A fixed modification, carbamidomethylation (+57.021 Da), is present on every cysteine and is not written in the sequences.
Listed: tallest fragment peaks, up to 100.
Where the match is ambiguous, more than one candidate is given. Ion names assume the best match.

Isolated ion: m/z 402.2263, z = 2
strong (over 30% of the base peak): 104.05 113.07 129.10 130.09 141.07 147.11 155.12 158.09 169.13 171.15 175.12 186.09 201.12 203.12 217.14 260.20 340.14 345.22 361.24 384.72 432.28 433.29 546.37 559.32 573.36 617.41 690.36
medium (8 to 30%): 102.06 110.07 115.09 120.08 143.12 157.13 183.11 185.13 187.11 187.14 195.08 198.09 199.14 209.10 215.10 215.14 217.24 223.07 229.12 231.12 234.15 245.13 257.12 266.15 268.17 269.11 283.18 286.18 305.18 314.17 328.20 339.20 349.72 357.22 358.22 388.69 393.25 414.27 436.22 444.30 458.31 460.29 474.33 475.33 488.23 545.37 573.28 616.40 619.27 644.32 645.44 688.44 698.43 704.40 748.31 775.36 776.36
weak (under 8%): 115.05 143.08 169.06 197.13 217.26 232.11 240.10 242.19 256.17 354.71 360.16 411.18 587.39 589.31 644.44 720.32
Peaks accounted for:
  104.05 immonium M
  158.09 y_1-NH3+
  175.12 y_1+
  217.14 a_2+
  245.13 b_2+
  328.20 y_3-NH3+
  345.22 y_3+
  360.16 b_3+
  444.30 y_4+
  559.32 y_5+
  690.36 y_6+
Leading candidate: IMDVLGR
Match confidence: 99%
Chemical formula: C34H62N10O10S; Share of listed intensity explained: 18%; Cleavages seen: 5 of 6; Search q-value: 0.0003; Source protein: Dedicator of cytokinesis protein 3 (DOCK3, Q8IZD9); Species: Homo sapiens; Order taken from the database: L5-G6
Looks chimeric with: VVDLMAHMASK, 3+, precursor 401.21. Ions: y_1+ 147.11, b_2+ 199.14, y_2+ 234.15, y_3+ 305.18, b_3+ 314.17, y_4+ 436.22, y_5+ 573.28, y_6+ 644.32, y_7+ 775.36

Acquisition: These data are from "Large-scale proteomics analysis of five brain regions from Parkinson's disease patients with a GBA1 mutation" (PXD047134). The sample was sourced from Homo sapiens. Experimental condition: material: brain tissue; clinical group: idiopathic Parkinson's disease. Enzyme: trypsin. How were the spectra acquired? On Q Exactive HF, using HCD.